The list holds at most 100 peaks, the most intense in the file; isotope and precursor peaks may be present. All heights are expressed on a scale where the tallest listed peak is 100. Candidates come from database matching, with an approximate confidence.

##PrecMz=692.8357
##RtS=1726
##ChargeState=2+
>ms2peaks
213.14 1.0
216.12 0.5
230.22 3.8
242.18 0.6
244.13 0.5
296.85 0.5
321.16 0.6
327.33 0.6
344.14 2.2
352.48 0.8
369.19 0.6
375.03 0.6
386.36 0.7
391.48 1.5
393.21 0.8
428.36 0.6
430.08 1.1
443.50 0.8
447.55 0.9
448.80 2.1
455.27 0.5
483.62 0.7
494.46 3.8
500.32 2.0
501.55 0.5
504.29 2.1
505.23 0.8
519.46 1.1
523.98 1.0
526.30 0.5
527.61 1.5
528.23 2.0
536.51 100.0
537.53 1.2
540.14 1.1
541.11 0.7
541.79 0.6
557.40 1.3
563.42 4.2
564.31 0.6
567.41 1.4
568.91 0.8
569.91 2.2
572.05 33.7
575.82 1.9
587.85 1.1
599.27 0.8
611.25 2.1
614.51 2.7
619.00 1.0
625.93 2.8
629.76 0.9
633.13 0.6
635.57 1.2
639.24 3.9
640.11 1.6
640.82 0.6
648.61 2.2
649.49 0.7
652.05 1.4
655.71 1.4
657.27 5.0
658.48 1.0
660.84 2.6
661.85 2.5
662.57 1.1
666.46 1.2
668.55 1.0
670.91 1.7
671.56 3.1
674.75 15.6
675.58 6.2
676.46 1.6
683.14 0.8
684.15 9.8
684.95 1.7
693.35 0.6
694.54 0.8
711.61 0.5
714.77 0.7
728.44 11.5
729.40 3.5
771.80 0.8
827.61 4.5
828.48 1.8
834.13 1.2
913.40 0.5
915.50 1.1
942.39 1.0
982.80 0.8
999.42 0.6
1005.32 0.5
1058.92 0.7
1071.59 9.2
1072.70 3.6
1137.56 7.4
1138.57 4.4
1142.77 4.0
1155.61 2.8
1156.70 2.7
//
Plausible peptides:
  EIAPM(+15.99)VGGGGGGRPN	confident, 99%
Mods: oxidation on M5; Elemental formula: C56H93N19O20S; Theoretical neutral mass: 1383.6565 Da; Explained intensity: 63%; Backbone bonds with an ion: 7 of 14; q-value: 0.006; Protein: Alanine--tRNA ligase (alaS, A0A1M5ZIY5); Location: 842-856; Organism: Butyrivibrio fibrisolvens; Observed mass: 1383.657 Da; Peptide ends: one end was not made by the enzyme; Order not shown by the fragments: E1-I2, P4-M5, G9-R13, P14-N15
Peaks accounted for: 230.22 y2, 536.51 y12++, 572.05 y13++, 614.51 y7, 639.24 b6-H2O, 640.11 b6-H2O iso1, 657.27 b6, 671.56 y8, 684.15 parent-H2O++, 728.44 y9, 729.40 y9 iso1, 827.61 y10, 1071.59 y12, 1072.70 y12 iso1, 1137.56 b13-H2O, 1142.77 y13, 1155.61 b13

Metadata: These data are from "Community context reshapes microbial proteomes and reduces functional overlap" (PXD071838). Pellets sonicated, supernatant proteins enriched with StrataClean beads; SDS-PAGE lanes cut and in-gel digested (pairwise pellets: S-Trap plus basic pH RP fractionation). C18 nanoLC 100 min gradient, CID on LTQ Orbitrap, Orbitrap Velos Pro or Orbitrap Elite. Digestion was done with trypsin. MS/MS fragmentation: CID. Fragment m/z values are accurate only to about 0.5.